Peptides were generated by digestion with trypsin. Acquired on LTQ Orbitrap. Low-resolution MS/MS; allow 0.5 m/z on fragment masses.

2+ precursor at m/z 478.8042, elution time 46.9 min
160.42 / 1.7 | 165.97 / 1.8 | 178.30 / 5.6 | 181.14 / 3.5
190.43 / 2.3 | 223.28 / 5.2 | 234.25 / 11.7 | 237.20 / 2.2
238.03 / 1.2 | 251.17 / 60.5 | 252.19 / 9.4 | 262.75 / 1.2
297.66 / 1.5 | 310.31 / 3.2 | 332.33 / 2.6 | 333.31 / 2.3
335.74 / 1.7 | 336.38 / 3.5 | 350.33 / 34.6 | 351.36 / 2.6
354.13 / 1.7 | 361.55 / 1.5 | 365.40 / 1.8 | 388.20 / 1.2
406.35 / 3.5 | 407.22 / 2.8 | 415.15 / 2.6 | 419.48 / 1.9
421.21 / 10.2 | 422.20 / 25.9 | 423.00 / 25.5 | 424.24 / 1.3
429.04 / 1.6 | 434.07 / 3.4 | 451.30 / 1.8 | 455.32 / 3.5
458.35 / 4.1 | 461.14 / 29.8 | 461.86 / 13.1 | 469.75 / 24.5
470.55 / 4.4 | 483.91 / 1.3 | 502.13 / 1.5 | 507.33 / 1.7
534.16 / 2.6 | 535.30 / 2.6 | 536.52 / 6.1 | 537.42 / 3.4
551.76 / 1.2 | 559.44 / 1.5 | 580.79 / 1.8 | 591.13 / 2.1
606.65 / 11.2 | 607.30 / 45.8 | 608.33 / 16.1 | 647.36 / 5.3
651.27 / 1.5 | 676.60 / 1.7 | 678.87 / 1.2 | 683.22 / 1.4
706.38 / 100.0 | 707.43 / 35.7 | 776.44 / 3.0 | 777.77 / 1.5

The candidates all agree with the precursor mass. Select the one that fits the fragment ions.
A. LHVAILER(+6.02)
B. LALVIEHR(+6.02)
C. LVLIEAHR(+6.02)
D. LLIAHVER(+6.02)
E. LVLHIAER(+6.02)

The peptide is LHVAILER(+6.02) (A).

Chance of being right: 0.99
Peak assignments: {"y1 +R(+6.02)": 181.14, "y5": 607.30, "y6 +V": 706.38, "y7++ +H": 422.20, "b2 +LH": 251.17, "b3 +V": 350.33, "b4 +A": 421.21, "b5 +I": 534.16, "b6 +L": 647.36, "b7 +E": 776.44, "p-H2O++": 469.75, "b3 isotope": 351.36, "y5 isotope": 608.33, "y6 isotope": 707.43}